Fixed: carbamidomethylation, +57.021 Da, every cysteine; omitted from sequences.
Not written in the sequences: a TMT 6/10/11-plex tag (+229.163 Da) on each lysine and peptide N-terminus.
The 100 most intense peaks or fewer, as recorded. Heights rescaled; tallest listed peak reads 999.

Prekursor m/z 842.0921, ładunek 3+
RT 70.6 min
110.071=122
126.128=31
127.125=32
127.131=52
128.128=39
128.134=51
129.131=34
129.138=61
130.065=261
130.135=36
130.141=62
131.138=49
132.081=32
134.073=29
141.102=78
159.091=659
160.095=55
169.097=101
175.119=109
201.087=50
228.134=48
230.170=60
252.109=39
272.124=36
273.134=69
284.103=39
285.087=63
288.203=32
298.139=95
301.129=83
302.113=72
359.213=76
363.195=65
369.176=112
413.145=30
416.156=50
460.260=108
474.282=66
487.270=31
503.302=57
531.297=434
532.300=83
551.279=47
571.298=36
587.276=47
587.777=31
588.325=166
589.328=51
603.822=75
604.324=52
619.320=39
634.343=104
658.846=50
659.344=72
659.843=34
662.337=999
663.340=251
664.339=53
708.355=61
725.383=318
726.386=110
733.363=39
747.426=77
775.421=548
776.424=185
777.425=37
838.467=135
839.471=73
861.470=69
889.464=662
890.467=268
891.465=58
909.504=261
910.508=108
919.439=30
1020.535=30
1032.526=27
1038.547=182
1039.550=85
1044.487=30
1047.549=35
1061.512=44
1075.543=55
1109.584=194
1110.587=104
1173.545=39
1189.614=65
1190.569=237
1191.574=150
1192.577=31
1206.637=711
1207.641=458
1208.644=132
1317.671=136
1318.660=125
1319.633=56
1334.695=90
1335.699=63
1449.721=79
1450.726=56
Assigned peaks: 175.119 = y1 | 288.203 = y2 | 474.282 = y3 | 588.325 = y4 | 725.383 = y5 | 363.195 = y5^2 | 838.467 = y6 | 909.504 = y7 | 1038.547 = y8 | 1109.584 = y9 | 1206.637 = y10 | 603.822 = y10^2 | 1334.695 = y11 | 1449.721 = y12 | 359.213 = b1 | 460.260 = b2 | 531.297 = b3 | 662.337 = b4 | 775.421 = b5 | 889.464 = b6 | 1075.543 = b7 | 1190.569 = b8 | 571.298 = y4-NH3 | 708.355 = y5-NH3 | 1020.535 = y8-H2O | 1189.614 = y10-NH3 | 1317.671 = y11-NH3 | 658.846 = y11-H2O^2 | 659.344 = y11-NH3^2 | 1173.545 = b8-NH3 | 503.302 = a3 | 634.343 = a4 | 747.426 = a5 | 861.470 = a6 | 1047.549 = a7 | 141.102 = int(PA-CO) | 169.097 = int(PA) | 201.087 = int(AE) | 228.134 = int(IN) | 252.109 = int(HN) | 272.124 = int(AEA) | 273.134 = int(NW-CO) | 298.139 = int(PAE) | 301.129 = int(NW) | 302.113 = int(WD) | 369.176 = int(PAEA) | 416.156 = int(NWD) | 619.320 = int(PAEAIH) | 110.071 = immonium H | 159.091 = immonium W | 230.170 = cleaved tag | 126.128 = tag reporter | 127.125 = tag reporter | 127.131 = tag reporter | 128.128 = tag reporter | 128.134 = tag reporter | 129.131 = tag reporter | 129.138 = tag reporter | 130.135 = tag reporter | 130.141 = tag reporter | 131.138 = tag reporter | 160.095 = immonium W+i | 532.300 = b3+i | 589.328 = y4+i | 604.324 = y10^2+i | 659.843 = y11-NH3^2+i | 663.340 = b4+i | 664.339 = b4+2i | 726.386 = y5+i | 776.424 = b5+i | 777.425 = b5+2i | 839.471 = y6+i | 890.467 = b6+i | 891.465 = b6+2i | 910.508 = y7+i | 1039.550 = y8+i | 1110.587 = y9+i | 1191.574 = b8+i | 1192.577 = b8+2i | 1207.641 = y10+i | 1208.644 = y10+2i | 1335.699 = y11+i | 1450.726 = y12+i
Sequence: ETAMINWDQPAEAIHNWIR
Confidence: very high, 99%
Next best: -
Molecular formula: C110[13C]4H171N30[15N]O32S
Calculated mass: 2523.2532 Da
Intensity explained: 92%
Bond coverage: 18 of 18
Protein: Cytosolic 10-formyltetrahydrofolate dehydrogenase (Aldh1l1, Q8R0Y6)
Measured neutral mass: 2523.254 Da
Order not fixed by the main ion series: none

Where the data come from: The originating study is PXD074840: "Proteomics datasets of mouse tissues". This one is from Mus musculus. Conditions of this sample: strain: C57BL/6N; sex: male and female mixed in TMT set. Enzymatic digestion was performed using trypsin. How were the spectra acquired? On Orbitrap Exploris 240, using HCD.